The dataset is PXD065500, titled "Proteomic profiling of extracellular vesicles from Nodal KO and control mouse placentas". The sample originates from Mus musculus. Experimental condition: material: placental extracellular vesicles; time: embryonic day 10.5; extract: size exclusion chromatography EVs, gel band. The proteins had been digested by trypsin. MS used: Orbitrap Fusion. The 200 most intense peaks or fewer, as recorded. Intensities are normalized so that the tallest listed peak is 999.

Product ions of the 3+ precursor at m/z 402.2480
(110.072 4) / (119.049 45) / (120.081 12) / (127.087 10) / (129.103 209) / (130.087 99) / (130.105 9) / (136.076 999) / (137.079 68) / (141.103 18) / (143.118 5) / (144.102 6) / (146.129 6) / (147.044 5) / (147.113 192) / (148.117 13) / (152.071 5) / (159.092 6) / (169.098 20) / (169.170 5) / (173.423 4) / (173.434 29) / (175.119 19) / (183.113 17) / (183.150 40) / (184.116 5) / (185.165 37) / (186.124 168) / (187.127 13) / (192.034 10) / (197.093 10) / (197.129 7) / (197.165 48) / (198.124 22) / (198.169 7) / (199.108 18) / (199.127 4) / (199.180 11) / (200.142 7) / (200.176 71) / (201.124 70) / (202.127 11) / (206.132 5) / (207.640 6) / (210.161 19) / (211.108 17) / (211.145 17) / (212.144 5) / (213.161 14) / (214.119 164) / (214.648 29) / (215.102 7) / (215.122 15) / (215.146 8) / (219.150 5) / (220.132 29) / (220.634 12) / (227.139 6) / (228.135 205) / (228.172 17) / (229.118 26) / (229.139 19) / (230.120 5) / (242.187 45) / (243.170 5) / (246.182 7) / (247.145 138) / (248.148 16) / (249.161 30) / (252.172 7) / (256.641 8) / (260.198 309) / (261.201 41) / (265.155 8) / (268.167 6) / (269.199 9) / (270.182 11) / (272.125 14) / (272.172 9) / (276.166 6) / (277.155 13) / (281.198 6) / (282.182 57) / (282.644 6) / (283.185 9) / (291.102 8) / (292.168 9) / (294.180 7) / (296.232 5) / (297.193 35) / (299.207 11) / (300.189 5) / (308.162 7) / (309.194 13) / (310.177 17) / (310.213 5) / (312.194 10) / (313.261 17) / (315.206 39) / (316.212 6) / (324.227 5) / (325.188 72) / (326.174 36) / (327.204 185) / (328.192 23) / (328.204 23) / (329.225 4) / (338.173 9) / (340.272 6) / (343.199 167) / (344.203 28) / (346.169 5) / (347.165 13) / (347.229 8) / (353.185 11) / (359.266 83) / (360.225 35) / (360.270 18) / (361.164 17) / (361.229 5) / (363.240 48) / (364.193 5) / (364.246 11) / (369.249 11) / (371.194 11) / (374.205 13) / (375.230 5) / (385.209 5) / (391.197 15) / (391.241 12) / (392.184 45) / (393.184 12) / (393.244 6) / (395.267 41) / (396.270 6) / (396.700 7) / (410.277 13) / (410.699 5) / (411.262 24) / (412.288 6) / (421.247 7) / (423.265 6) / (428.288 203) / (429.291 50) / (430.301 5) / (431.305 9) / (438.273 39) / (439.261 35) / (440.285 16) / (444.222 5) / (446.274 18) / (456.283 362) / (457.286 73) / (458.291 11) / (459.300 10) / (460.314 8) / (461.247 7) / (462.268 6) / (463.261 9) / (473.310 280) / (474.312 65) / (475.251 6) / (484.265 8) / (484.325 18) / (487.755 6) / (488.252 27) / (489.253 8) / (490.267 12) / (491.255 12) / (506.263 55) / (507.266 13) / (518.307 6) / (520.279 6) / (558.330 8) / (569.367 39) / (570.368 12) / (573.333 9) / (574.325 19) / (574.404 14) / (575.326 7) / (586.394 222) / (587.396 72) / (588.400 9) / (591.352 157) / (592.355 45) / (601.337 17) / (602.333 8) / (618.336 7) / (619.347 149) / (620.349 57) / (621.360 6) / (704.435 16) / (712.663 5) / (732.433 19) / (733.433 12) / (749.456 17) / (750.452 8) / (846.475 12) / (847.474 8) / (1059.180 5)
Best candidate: KVDIYLNVLK (0.99)
Mods: none
Elemental formula: C57H97N13O15
Calculated monoisotopic mass: 1203.7227 Da
Precursor mass error: -0.4 ppm
Share of listed intensity explained: 79%
Backbone bonds with an ion: 8 of 9
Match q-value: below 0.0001
Neutral mass: 1203.722 Da
Fragment annotation:
ion	m/z
y1-H2O	129.103
y1-NH3	130.087
y1-H2O+i	130.105
Imm-Y	136.076
Imm-Y+i	137.079
y1	147.113
y1+i	148.117
internal VL-CO	185.165
internal NV-CO	186.124
internal NV-CO+i	187.127
internal LN-CO	200.142
a2	200.176
internal DI-CO	201.124
internal DI-CO+i	202.127
b2-H2O	210.161
b2-NH3	211.145
b2-NH3+i	212.144
internal VL	213.161
internal NV	214.119
internal VD	215.102
internal NV+i	215.122
b4-NH3^2	220.132
b4-NH3^2+i	220.634
internal LN	228.135
b2	228.172
internal DI	229.118
internal LN+i	229.139
internal DI+i	230.120
y2-H2O	242.187
y2-NH3	243.170
internal IY-CO	249.161
y2	260.198
y2+i	261.201
internal IY	277.155
b5^2	310.177
a3	315.206
a3+i	316.212
b3-H2O	325.188
b3-NH3	326.174
internal LNV	327.204
internal VDI	328.192
internal LNV+i	328.204
b3	343.199
b3+i	344.203
y3	359.266
y3+i	360.270
y6^2	375.230
internal YLN	391.197
internal DIY	392.184
internal DIY+i	393.184
y7-NH3^2	423.265
a4	428.288
a4+i	429.291
a4+2i	430.301
b4-H2O	438.273
b4-NH3	439.261
internal LNVL	440.285
b4	456.283
b4+i	457.286
b4+2i	458.291
y4	473.310
y4+i	474.312
internal YLNV	490.267
internal VDIY	491.255
y5-NH3	569.367
y5-NH3+i	570.368
y5	586.394
y5+i	587.396
y5+2i	588.400
a5	591.352
a5+i	592.355
b5-H2O	601.337
b5-H2O+i	602.333
b5	619.347
b5+i	620.349
b5+2i	621.360
a6	704.435
b6	732.433
b6+i	733.433
y6	749.456
y6+i	750.452
b7	846.475
b7+i	847.474